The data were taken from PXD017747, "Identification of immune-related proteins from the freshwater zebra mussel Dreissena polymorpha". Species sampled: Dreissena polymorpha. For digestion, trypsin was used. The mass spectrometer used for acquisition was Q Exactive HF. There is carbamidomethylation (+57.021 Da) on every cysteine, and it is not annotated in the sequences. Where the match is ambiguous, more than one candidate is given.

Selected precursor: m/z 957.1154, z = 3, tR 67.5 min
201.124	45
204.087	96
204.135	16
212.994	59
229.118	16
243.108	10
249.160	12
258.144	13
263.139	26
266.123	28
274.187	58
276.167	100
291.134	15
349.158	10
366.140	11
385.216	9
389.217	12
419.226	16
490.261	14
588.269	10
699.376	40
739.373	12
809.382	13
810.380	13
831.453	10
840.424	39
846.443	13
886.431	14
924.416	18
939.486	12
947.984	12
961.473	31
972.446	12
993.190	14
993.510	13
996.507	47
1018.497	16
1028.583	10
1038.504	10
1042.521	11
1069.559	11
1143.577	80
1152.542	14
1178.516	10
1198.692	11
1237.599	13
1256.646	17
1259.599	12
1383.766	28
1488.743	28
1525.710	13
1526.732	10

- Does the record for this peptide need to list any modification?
  None.

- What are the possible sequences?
  RIDNTVFDGCSTCSIFGVTYKGDTR 0.99

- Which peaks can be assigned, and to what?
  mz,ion
276.17,y(2)
739.37,y(6)
840.42,y(7)
939.49,y(8)
996.51,y(9)
1143.58,y(10)
1256.65,y(11)
385.22,b(3)
699.38,b(6)
846.44,b(7)
961.47,b(8)
1018.50,b(9)
1178.52,b(10)
258.14,int GVT

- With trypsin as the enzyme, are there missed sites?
  2 found, after R1 and K21.

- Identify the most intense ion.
  Ion: y(2). m/z: 276.167. Corresponds to the last 2 residues (TR), charge 1+.

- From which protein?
  Uncharacterized protein (DPMN_031324, A0A9D4RH80), residues 2488 to 2512.